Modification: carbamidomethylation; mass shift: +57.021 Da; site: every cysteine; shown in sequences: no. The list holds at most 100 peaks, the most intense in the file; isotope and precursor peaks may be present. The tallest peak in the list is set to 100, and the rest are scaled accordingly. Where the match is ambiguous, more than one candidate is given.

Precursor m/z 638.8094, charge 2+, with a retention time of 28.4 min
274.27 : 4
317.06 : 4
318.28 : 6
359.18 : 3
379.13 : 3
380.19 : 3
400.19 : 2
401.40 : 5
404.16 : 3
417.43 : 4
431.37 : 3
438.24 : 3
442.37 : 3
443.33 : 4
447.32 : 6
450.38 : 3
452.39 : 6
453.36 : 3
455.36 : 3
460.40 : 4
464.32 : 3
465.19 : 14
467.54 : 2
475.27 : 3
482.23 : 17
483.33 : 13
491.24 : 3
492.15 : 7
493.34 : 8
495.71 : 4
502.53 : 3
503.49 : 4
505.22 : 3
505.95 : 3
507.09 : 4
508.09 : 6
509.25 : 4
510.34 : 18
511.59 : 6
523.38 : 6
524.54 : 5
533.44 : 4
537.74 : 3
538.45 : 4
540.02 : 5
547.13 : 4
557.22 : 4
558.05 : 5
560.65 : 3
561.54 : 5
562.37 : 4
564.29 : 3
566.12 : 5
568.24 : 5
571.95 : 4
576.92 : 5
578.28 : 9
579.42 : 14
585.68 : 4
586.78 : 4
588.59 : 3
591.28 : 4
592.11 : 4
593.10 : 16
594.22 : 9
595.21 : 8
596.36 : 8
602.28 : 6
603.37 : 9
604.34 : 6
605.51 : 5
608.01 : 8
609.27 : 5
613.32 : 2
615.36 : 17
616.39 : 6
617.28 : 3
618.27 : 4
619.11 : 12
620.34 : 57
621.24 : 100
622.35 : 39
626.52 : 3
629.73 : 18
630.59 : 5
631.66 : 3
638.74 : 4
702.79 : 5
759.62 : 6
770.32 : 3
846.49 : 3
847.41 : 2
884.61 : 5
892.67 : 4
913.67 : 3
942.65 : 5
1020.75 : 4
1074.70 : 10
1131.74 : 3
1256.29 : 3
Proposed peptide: TTGGNSGSPTVNGK - 90%
Mods: none | Elemental formula: C50H85N17O22 | Theoretical neutral mass: 1275.6055 Da | Precursor error: -1.0 ppm | Matched intensity: 12% | Backbone bonds with an ion: 5 of 13 | Source protein: Dipeptidyl-peptidase (MXAN_2498, Q1D9F6) | Residues: 646-659 | Stretches of unproven order: S6-S8, P9-V11, N12-K14
Ion assignments:
ion	m/z
b4	317.06
y3	318.28
y4-NH3	400.19
b7-H2O	557.22
y13-H2O²⁺	579.42
y6	615.36
y6+i	616.39
precursor-H2O²⁺	629.73
y9	846.49
y12	1074.70

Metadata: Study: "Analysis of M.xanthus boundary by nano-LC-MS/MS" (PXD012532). The sample derives from Myxococcus xanthus DK 1622. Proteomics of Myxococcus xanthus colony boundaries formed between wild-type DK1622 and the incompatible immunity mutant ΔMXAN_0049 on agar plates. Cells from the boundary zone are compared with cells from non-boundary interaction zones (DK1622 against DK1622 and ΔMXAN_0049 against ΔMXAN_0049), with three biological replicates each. The sample: strain: DK1622; material: colony cells from interaction zone; medium: CTT agar (1.5%); pairing: wild type with wild type (non-boundary); genotype: wild type. Digested with trypsin. Instrument and fragmentation method: LTQ Orbitrap Velos, CID. Fragment m/z values are accurate only to about 0.5.